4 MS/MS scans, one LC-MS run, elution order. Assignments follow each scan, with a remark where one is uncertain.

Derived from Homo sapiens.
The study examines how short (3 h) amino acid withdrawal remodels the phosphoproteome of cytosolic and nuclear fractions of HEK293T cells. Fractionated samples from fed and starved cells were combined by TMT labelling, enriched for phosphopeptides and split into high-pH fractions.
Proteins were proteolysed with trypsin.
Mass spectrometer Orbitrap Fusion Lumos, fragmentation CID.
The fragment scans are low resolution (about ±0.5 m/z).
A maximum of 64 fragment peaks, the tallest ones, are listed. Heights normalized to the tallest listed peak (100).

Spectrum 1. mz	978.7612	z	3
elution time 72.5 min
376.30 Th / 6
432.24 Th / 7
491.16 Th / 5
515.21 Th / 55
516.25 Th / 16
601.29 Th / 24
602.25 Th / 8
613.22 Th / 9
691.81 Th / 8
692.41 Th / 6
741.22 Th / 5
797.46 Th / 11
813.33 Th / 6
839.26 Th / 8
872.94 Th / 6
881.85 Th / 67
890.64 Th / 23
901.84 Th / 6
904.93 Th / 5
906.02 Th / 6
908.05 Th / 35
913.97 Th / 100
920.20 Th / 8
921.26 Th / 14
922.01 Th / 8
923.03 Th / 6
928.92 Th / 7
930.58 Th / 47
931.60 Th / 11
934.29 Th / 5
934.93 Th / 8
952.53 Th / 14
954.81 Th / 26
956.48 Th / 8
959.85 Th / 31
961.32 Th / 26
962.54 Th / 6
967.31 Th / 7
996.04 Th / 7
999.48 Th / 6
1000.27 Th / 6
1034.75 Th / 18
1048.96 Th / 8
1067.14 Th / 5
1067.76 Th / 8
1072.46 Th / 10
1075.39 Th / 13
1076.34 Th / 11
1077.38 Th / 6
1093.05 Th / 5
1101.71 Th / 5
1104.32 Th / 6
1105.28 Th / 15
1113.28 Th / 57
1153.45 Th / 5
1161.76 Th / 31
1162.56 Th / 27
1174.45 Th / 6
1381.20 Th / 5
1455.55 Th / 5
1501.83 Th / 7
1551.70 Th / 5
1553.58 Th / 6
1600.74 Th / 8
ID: [TMT6plex]-SDT[Phospho]PEVHPPLPISQS[Phospho]PENESNDR
Assignment confidence: 70%
Alternative assignments: [TMT6plex]-SDT[Phospho]PEVHPPLPISQSPENES[Phospho]NDR [10%]; [TMT6plex]-S[Phospho]DTPEVHPPLPISQS[Phospho]PENESNDR [5%]
Protein: Histone-lysine N-methyltransferase 2A (KMT2A, Q03164) | Protein positions: 504-526 | Measured neutral mass: 2933.262 Da
Assignments, assuming the first:
376.30 Th / 6 [none]
432.24 Th / 7 [b2]
491.16 Th / 5 [y4]
515.21 Th / 55 [b3-H3PO4 or y9-H3PO4++]
516.25 Th / 16 [none]
601.29 Th / 24 [none]
602.25 Th / 8 [none]
613.22 Th / 9 [b3]
691.81 Th / 8 [b10++ or b11-H3PO4++]
692.41 Th / 6 [none]
741.22 Th / 5 [b5-H3PO4]
797.46 Th / 11 [none]
813.33 Th / 6 [none]
839.26 Th / 8 [b5]
872.94 Th / 6 [y15-H2O++]
881.85 Th / 67 [y15++]
890.64 Th / 23 [none]
901.84 Th / 6 [none]
904.93 Th / 5 [none]
906.02 Th / 6 [none]
908.05 Th / 35 [none]
913.97 Th / 100 [none]
920.20 Th / 8 [none]
921.26 Th / 14 [none]
922.01 Th / 8 [none]
923.03 Th / 6 [none]
928.92 Th / 7 [none]
930.58 Th / 47 [y16++]
931.60 Th / 11 [none]
934.29 Th / 5 [none]
934.93 Th / 8 [none]
952.53 Th / 14 [none]
954.81 Th / 26 [none]
956.48 Th / 8 [none]
959.85 Th / 31 [none]
961.32 Th / 26 [none]
962.54 Th / 6 [none]
967.31 Th / 7 [none]
996.04 Th / 7 [none]
999.48 Th / 6 [none]
1000.27 Th / 6 [none]
1034.75 Th / 18 [none]
1048.96 Th / 8 [y18++]
1067.14 Th / 5 [none]
1067.76 Th / 8 [none]
1072.46 Th / 10 [none]
1075.39 Th / 13 [b7]
1076.34 Th / 11 [b7 isotope]
1077.38 Th / 6 [none]
1093.05 Th / 5 [none]
1101.71 Th / 5 [none]
1104.32 Th / 6 [none]
1105.28 Th / 15 [none]
1113.28 Th / 57 [y19++]
1153.45 Th / 5 [none]
1161.76 Th / 31 [y20++]
1162.56 Th / 27 [none]
1174.45 Th / 6 [none]
1381.20 Th / 5 [none]
1455.55 Th / 5 [y12]
1501.83 Th / 7 [none]
1551.70 Th / 5 [none]
1553.58 Th / 6 [none]
1600.74 Th / 8 [none]

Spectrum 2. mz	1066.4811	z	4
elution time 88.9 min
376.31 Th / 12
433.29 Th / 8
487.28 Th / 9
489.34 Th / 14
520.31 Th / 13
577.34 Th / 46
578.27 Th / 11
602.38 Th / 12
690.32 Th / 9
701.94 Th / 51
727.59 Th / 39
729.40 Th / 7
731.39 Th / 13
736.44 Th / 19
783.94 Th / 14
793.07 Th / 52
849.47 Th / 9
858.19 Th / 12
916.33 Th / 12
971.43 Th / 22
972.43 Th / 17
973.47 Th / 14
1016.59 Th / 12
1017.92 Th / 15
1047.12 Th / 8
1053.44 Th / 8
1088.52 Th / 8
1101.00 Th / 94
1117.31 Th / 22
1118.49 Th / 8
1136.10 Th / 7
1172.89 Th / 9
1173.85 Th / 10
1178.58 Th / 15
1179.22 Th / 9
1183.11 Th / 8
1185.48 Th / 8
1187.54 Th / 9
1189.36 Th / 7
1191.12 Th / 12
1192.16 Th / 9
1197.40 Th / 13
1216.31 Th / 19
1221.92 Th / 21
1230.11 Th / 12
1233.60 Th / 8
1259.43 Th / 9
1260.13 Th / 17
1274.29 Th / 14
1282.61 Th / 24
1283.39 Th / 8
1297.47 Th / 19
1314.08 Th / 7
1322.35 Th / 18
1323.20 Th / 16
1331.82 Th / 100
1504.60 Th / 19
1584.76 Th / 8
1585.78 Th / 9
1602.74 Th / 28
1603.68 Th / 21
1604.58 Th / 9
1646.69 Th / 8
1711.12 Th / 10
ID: [TMT6plex]-IEEQELSENTSLPAEEANGS[Phospho]LS[Phospho]EEEANGPELGSGK[TMT6plex]
Assignment confidence: 75%
Alternative assignments: [TMT6plex]-IEEQELSENTS[Phospho]LPAEEANGS[Phospho]LSEEEANGPELGSGK[TMT6plex] [5%]
Measured neutral mass: 4261.895 Da
Assignments, assuming the first:
376.31 Th / 12 [y1]
433.29 Th / 8 [y2]
487.28 Th / 9 [y8++]
489.34 Th / 14 [none]
520.31 Th / 13 [y3]
577.34 Th / 46 [y4]
578.27 Th / 11 [y4 isotope]
602.38 Th / 12 [none]
690.32 Th / 9 [y5]
701.94 Th / 51 [b10++]
727.59 Th / 39 [none]
729.40 Th / 7 [b4]
731.39 Th / 13 [none]
736.44 Th / 19 [none]
783.94 Th / 14 [none]
793.07 Th / 52 [none]
849.47 Th / 9 [none]
858.19 Th / 12 [b5]
916.33 Th / 12 [y7]
971.43 Th / 22 [b6]
972.43 Th / 17 [b6 isotope]
973.47 Th / 14 [none]
1016.59 Th / 12 [y17-H2O++]
1017.92 Th / 15 [none]
1047.12 Th / 8 [none]
1053.44 Th / 8 [none]
1088.52 Th / 8 [none]
1101.00 Th / 94 [none]
1117.31 Th / 22 [none]
1118.49 Th / 8 [none]
1136.10 Th / 7 [b19++]
1172.89 Th / 9 [none]
1173.85 Th / 10 [none]
1178.58 Th / 15 [none]
1179.22 Th / 9 [none]
1183.11 Th / 8 [none]
1185.48 Th / 8 [none]
1187.54 Th / 9 [b8]
1189.36 Th / 7 [none]
1191.12 Th / 12 [none]
1192.16 Th / 9 [none]
1197.40 Th / 13 [none]
1216.31 Th / 19 [none]
1221.92 Th / 21 [none]
1230.11 Th / 12 [none]
1233.60 Th / 8 [y22-H3PO4++]
1259.43 Th / 9 [none]
1260.13 Th / 17 [none]
1274.29 Th / 14 [none]
1282.61 Th / 24 [y22++]
1283.39 Th / 8 [none]
1297.47 Th / 19 [none]
1314.08 Th / 7 [none]
1322.35 Th / 18 [none]
1323.20 Th / 16 [none]
1331.82 Th / 100 [none]
1504.60 Th / 19 [b25-H3PO4++]
1584.76 Th / 8 [b12-H2O]
1585.78 Th / 9 [b12-NH3]
1602.74 Th / 28 [b12]
1603.68 Th / 21 [b12 isotope]
1604.58 Th / 9 [none]
1646.69 Th / 8 [y29++]
1711.12 Th / 10 [none]

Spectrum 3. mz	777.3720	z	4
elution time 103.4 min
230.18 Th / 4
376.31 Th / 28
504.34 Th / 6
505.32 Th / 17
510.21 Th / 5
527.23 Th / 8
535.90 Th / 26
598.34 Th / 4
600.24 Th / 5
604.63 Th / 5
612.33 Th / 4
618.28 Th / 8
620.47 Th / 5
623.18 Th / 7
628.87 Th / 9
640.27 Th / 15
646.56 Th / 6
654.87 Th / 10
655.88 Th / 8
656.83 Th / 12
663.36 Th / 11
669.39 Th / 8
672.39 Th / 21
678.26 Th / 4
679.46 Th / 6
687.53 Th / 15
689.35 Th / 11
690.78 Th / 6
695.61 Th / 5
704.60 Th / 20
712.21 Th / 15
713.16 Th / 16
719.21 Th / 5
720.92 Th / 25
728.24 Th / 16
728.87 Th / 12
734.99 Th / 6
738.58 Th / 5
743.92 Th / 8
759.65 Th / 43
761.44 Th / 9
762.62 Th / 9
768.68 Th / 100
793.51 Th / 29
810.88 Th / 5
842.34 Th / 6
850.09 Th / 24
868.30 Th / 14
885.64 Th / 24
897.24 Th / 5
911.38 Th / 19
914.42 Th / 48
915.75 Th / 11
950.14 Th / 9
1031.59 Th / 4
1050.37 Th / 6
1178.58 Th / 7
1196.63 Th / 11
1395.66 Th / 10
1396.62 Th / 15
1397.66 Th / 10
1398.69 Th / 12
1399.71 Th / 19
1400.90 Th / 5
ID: [TMT6plex]-LEQLESGEEELVLAEYES[Phospho]DEEK[TMT6plex]
Assignment confidence: 90%
Calculated monoisotopic mass: 3105.4572 Da | Bond coverage: 11 of 21 | Measured neutral mass: 3105.459 Da | Order not fixed by the main ion series: L1-Q3, L4-E5, S6-E10, E17-E20
Assignments:
230.18 Th / 4 [none]
376.31 Th / 28 [y1]
504.34 Th / 6 [none]
505.32 Th / 17 [y2]
510.21 Th / 5 [none]
527.23 Th / 8 [none]
535.90 Th / 26 [none]
598.34 Th / 4 [none]
600.24 Th / 5 [b3]
604.63 Th / 5 [none]
612.33 Th / 4 [none]
618.28 Th / 8 [none]
620.47 Th / 5 [y8-H3PO4++]
623.18 Th / 7 [none]
628.87 Th / 9 [none]
640.27 Th / 15 [none]
646.56 Th / 6 [none]
654.87 Th / 10 [none]
655.88 Th / 8 [none]
656.83 Th / 12 [none]
663.36 Th / 11 [none]
669.39 Th / 8 [y8++]
672.39 Th / 21 [none]
678.26 Th / 4 [none]
679.46 Th / 6 [none]
687.53 Th / 15 [b10++]
689.35 Th / 11 [none]
690.78 Th / 6 [none]
695.61 Th / 5 [none]
704.60 Th / 20 [none]
712.21 Th / 15 [none]
713.16 Th / 16 [none]
719.21 Th / 5 [none]
720.92 Th / 25 [none]
728.24 Th / 16 [none]
728.87 Th / 12 [none]
734.99 Th / 6 [b11-H2O++]
738.58 Th / 5 [none]
743.92 Th / 8 [b11++]
759.65 Th / 43 [none]
761.44 Th / 9 [y10++]
762.62 Th / 9 [none]
768.68 Th / 100 [none]
793.51 Th / 29 [b12++]
810.88 Th / 5 [y11++]
842.34 Th / 6 [b5]
850.09 Th / 24 [b13++]
868.30 Th / 14 [none]
885.64 Th / 24 [b14++]
897.24 Th / 5 [none]
911.38 Th / 19 [none]
914.42 Th / 48 [none]
915.75 Th / 11 [none]
950.14 Th / 9 [b15++]
1031.59 Th / 4 [b16++]
1050.37 Th / 6 [none]
1178.58 Th / 7 [none]
1196.63 Th / 11 [none]
1395.66 Th / 10 [none]
1396.62 Th / 15 [none]
1397.66 Th / 10 [none]
1398.69 Th / 12 [none]
1399.71 Th / 19 [none]
1400.90 Th / 5 [none]

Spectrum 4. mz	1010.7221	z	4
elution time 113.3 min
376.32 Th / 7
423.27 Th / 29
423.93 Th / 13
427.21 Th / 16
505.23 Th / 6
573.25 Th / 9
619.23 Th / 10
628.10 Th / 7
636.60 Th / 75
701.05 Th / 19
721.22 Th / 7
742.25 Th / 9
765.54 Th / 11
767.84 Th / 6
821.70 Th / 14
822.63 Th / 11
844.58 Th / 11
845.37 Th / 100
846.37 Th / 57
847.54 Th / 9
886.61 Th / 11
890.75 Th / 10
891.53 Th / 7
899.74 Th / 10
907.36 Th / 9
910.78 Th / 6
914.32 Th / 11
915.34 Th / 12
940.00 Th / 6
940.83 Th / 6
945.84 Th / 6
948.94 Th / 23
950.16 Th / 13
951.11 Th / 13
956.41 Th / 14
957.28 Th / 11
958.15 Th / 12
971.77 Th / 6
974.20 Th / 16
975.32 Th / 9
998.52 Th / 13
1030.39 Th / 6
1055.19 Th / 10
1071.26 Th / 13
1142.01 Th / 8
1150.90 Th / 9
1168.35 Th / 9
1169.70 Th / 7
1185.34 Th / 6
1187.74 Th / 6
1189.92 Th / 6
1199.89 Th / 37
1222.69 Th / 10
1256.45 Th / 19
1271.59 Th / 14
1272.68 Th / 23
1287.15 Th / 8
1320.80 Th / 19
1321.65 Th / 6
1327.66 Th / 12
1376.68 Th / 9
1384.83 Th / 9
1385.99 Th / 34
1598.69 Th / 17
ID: [TMT6plex]-ETINNLDTS[Phospho]S[Phospho]SDFTILQEIEEPSLEPENEK[TMT6plex]
Assignment confidence: 20%
Alternative assignments: [TMT6plex]-ETINNLDTS[Phospho]SS[Phospho]DFTILQEIEEPSLEPENEK[TMT6plex] [15%]; [TMT6plex]-ETINNLDT[Phospho]SS[Phospho]SDFTILQEIEEPSLEPENEK[TMT6plex] [15%]; [TMT6plex]-ETINNLDT[Phospho]S[Phospho]SSDFTILQEIEEPSLEPENEK[TMT6plex] [15%]
Measured neutral mass: 4038.859 Da
Assignments, assuming the first:
376.32 Th / 7 [y1]
423.27 Th / 29 [y5++]
423.93 Th / 13 [none]
427.21 Th / 16 [none]
505.23 Th / 6 [y2]
573.25 Th / 9 [b3]
619.23 Th / 10 [y3]
628.10 Th / 7 [none]
636.60 Th / 75 [y9++]
701.05 Th / 19 [y10++]
721.22 Th / 7 [none]
742.25 Th / 9 [none]
765.54 Th / 11 [y11++]
767.84 Th / 6 [none]
821.70 Th / 14 [none]
822.63 Th / 11 [none]
844.58 Th / 11 [none]
845.37 Th / 100 [y5]
846.37 Th / 57 [y5 isotope]
847.54 Th / 9 [none]
886.61 Th / 11 [y13++]
890.75 Th / 10 [none]
891.53 Th / 7 [none]
899.74 Th / 10 [none]
907.36 Th / 9 [none]
910.78 Th / 6 [none]
914.32 Th / 11 [b6]
915.34 Th / 12 [none]
940.00 Th / 6 [none]
940.83 Th / 6 [none]
945.84 Th / 6 [none]
948.94 Th / 23 [none]
950.16 Th / 13 [none]
951.11 Th / 13 [none]
956.41 Th / 14 [y6-H2O]
957.28 Th / 11 [y6-H2O isotope]
958.15 Th / 12 [none]
971.77 Th / 6 [none]
974.20 Th / 16 [y6]
975.32 Th / 9 [y6 isotope]
998.52 Th / 13 [none]
1030.39 Th / 6 [none]
1055.19 Th / 10 [none]
1071.26 Th / 13 [b16++]
1142.01 Th / 8 [none]
1150.90 Th / 9 [b18-H3PO4++]
1168.35 Th / 9 [none]
1169.70 Th / 7 [none]
1185.34 Th / 6 [none]
1187.74 Th / 6 [y18++]
1189.92 Th / 6 [none]
1199.89 Th / 37 [b18++]
1222.69 Th / 10 [none]
1256.45 Th / 19 [b19++]
1271.59 Th / 14 [y9]
1272.68 Th / 23 [none]
1287.15 Th / 8 [none]
1320.80 Th / 19 [b20++]
1321.65 Th / 6 [none]
1327.66 Th / 12 [none]
1376.68 Th / 9 [none]
1384.83 Th / 9 [b22-H3PO4++ or b21++]
1385.99 Th / 34 [none]
1598.69 Th / 17 [b25++]